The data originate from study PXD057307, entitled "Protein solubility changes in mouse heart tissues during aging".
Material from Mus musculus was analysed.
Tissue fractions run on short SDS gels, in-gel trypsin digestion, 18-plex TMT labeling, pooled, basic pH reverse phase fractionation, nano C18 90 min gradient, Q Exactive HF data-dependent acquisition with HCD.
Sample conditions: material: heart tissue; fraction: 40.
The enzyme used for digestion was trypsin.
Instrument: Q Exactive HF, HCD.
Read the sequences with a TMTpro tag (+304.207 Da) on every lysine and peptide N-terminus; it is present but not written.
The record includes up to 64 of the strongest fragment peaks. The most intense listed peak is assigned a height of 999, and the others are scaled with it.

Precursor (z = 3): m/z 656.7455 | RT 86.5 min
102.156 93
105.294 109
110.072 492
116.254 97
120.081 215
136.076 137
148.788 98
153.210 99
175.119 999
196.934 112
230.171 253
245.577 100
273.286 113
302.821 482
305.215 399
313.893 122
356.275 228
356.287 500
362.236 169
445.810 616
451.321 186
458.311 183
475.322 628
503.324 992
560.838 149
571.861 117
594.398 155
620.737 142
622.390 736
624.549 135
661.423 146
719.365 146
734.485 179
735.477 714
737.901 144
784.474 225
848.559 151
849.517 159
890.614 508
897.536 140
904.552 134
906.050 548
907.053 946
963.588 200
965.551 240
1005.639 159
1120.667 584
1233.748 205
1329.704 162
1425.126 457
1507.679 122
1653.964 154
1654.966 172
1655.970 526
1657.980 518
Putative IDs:
- GLFIIDDKGILR (confident, 99%)
Mods: only the fixed ones
Elemental formula: C79[13C]14H156N18[15N]4O23
Mass error: +4.2 ppm
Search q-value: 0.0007
Assignments:
102.156 93 ?
105.294 109 ?
110.072 492 ?
116.254 97 ?
120.081 215 Imm-F
136.076 137 ?
148.788 98 ?
153.210 99 ?
175.119 999 y1
196.934 112 ?
230.171 253 ?
245.577 100 ?
273.286 113 ?
302.821 482 ?
305.215 399 tag ion
313.893 122 ?
356.275 228 ?
356.287 500 ?
362.236 169 b1
445.810 616 y5^2
451.321 186 ?
458.311 183 y4
475.322 628 b2
503.324 992 y6^2
560.838 149 y7^2
571.861 117 ?
594.398 155 a3
620.737 142 ?
622.390 736 b3
624.549 135 ?
661.423 146 ?
719.365 146 ?
734.485 179 ?
735.477 714 b4
737.901 144 ?
784.474 225 b9^2
848.559 151 b5
849.517 159 ?
890.614 508 y5
897.536 140 ?
904.552 134 ?
906.050 548 ?
907.053 946 ?
963.588 200 b6
965.551 240 ?
1005.639 159 y6
1120.667 584 y7
1233.748 205 y8
1329.704 162 ?
1425.126 457 ?
1507.679 122 ?
1653.964 154 ?
1654.966 172 ?
1655.970 526 ?
1657.980 518 ?